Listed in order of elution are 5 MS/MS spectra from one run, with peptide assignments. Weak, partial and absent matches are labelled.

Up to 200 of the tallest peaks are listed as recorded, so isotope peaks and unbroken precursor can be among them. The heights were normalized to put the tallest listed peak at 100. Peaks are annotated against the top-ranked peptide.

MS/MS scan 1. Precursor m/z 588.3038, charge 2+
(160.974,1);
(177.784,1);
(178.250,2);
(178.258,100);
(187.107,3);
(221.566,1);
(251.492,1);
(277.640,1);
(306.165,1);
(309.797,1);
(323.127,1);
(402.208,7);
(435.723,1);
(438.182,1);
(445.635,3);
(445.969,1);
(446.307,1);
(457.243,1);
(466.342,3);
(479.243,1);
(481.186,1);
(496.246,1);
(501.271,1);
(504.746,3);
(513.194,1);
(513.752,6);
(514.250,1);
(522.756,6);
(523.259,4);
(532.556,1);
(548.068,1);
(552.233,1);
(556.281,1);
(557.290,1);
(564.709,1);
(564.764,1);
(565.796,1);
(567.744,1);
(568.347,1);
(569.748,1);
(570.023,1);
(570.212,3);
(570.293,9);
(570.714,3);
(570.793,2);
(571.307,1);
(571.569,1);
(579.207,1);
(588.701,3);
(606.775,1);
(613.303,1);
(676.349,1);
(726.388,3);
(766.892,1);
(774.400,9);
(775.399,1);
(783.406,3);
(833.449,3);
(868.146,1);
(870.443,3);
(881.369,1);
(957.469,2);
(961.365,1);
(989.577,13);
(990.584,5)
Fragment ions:
- 306.165: y3 +SSL
- 774.400: y9
- 501.271: y11^2 +AR
- 402.208: b4
- 556.281: b6 +PG
- 613.303: b7 +G
- 726.388: b8 +L
- 783.406: b9 +G
- 870.443: b10 +S
- 435.723: b10^2
- 957.469: b11 +S
- 479.243: b11^2
- 522.756: b12^2 +S
- 457.243: y10-NH3^2
- 513.752: b12-H2O^2
- 514.250: b12-H2O^2 iso1
- 523.259: b12^2 iso1
- 775.399: y9 iso1
Candidates, best first:
  SSARPGGLGSSSL 99%
Modified residues: none
Bonds covered: 9 of 12
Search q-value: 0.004
Source protein: Keratin, type II cytoskeletal 7 (KRT7, P08729)
Residues: 27-39

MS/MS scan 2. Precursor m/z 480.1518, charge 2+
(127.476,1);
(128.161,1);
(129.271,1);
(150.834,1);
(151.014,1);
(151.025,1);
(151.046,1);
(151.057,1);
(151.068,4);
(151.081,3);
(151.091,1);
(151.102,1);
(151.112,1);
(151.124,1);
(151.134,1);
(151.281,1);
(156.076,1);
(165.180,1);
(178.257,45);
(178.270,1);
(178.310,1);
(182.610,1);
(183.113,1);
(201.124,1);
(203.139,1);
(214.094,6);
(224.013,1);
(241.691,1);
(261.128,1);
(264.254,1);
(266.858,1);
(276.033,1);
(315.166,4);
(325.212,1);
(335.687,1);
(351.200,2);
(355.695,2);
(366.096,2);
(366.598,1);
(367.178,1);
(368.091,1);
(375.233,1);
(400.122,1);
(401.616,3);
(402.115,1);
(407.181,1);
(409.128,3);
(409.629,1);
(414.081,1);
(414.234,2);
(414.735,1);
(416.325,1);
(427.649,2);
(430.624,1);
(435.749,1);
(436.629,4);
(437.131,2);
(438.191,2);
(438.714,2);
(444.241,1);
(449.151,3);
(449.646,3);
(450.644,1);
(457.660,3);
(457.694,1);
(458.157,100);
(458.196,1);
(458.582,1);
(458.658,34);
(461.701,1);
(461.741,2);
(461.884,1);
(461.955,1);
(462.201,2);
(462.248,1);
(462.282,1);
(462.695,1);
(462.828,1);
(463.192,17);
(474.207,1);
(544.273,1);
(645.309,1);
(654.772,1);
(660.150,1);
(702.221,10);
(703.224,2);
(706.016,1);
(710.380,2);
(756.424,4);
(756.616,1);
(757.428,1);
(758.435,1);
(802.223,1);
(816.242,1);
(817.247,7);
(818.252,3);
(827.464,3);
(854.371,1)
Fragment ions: nothing assigned
Candidates, best first: no confident match

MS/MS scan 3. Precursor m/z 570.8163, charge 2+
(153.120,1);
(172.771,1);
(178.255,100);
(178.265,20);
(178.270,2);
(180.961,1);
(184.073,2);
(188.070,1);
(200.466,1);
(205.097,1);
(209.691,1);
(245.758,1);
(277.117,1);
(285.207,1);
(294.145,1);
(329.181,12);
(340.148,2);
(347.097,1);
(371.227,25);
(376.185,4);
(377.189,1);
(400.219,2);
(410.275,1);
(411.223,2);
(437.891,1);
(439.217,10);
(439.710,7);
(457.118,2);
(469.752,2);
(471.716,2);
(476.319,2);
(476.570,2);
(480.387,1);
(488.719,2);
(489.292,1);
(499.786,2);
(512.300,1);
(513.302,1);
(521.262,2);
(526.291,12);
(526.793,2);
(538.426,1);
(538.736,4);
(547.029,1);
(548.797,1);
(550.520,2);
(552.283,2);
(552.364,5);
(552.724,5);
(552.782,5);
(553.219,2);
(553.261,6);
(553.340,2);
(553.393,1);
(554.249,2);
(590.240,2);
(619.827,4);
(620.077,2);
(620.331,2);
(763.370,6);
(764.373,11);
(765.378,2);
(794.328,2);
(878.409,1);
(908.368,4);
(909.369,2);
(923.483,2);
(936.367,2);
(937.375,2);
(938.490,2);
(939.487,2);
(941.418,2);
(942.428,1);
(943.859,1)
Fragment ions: nothing assigned
Candidates, best first: unidentified

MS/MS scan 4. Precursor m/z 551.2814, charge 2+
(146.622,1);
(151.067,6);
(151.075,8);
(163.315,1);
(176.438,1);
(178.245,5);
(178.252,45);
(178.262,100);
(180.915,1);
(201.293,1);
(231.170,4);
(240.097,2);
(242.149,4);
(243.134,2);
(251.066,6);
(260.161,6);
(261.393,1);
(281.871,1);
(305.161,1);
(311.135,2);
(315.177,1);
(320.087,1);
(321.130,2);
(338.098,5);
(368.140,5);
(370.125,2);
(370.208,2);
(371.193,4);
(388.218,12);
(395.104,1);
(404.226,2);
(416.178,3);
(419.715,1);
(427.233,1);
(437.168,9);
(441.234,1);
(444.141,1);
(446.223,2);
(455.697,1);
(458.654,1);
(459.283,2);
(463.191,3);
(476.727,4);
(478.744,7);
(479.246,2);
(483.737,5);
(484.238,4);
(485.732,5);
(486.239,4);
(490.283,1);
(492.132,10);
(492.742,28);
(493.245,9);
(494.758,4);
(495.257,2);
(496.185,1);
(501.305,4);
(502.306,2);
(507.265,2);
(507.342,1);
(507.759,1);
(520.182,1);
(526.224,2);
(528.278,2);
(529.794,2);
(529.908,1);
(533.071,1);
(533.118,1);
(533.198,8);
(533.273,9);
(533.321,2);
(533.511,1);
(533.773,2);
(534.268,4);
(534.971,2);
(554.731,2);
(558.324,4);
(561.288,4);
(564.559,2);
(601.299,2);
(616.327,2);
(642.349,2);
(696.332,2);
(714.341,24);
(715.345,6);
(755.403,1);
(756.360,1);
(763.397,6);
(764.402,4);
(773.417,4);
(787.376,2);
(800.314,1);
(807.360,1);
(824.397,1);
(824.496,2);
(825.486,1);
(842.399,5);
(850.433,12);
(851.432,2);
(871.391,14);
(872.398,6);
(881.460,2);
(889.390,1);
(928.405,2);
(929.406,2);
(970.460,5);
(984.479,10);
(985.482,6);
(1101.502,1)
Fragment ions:
- 260.161: y2 +QL
- 388.218: y3 +Q
- 501.305: y4 +I
- 558.324: y5 +G
- 773.417: y7 +SQ
- 416.178: b4
- 714.341: b7 +QGI
- 842.399: b8 +Q
- 970.460: b9 +Q
- 242.149: y2-H2O
- 243.134: y2-NH3
- 370.208: y3-H2O
- 371.193: y3-NH3
- 755.403: y7-H2O
- 311.135: b3-H2O
- 526.224: b5-H2O
- 696.332: b7-H2O
- 824.397: b8-H2O
- 502.306: y4 iso1
- 715.345: b7 iso1
Candidates, best first:
  [+42.0106]-ASQSQGIQQL 99%
Modified residues: acetylation on the N-terminus
Bonds covered: 7 of 9
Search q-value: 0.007

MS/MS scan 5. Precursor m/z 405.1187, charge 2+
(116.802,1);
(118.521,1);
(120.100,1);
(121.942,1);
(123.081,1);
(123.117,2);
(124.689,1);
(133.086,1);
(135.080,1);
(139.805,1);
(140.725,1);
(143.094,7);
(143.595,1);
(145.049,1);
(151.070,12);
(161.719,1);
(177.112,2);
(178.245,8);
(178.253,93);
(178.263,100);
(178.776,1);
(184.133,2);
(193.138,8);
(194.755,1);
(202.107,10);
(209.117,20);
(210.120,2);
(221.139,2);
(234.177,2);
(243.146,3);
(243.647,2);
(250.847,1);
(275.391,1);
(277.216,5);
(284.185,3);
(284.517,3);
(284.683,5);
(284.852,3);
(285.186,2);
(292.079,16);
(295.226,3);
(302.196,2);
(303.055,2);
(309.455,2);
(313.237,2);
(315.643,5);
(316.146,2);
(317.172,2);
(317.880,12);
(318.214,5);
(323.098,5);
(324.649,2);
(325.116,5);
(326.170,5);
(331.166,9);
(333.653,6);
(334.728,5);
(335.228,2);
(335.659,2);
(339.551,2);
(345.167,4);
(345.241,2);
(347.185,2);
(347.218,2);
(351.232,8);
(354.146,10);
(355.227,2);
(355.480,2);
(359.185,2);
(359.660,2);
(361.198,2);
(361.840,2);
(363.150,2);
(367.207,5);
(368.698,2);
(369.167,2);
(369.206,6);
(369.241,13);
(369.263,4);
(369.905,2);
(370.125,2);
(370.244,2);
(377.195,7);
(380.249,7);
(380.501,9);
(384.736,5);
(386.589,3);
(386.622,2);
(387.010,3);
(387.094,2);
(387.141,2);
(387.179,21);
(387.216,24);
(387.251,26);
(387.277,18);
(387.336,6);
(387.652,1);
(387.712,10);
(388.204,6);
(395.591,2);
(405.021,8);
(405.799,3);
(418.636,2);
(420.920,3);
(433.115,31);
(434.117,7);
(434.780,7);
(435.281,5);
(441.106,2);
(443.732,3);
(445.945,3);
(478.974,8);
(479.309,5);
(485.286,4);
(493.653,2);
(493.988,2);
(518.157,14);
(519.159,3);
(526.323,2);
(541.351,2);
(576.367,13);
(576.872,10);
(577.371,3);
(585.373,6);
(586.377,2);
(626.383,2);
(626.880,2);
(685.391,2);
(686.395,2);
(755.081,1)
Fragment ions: nothing assigned
Candidates, best first: no peptide assigned

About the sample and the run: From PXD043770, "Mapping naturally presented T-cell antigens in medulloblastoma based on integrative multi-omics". The sample was taken from Homo sapiens. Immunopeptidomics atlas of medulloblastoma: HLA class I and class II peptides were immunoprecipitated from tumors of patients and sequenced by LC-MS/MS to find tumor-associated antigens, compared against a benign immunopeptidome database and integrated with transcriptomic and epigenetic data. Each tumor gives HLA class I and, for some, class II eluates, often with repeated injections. The sample: material: brain tumor tissue; clinical group: medulloblastoma; extract: HLA class I immunoprecipitation (W6/32). Take into account that no protease digestion was applied to these peptides. Instrument used: Orbitrap Fusion Lumos. Fragmentation used: CID.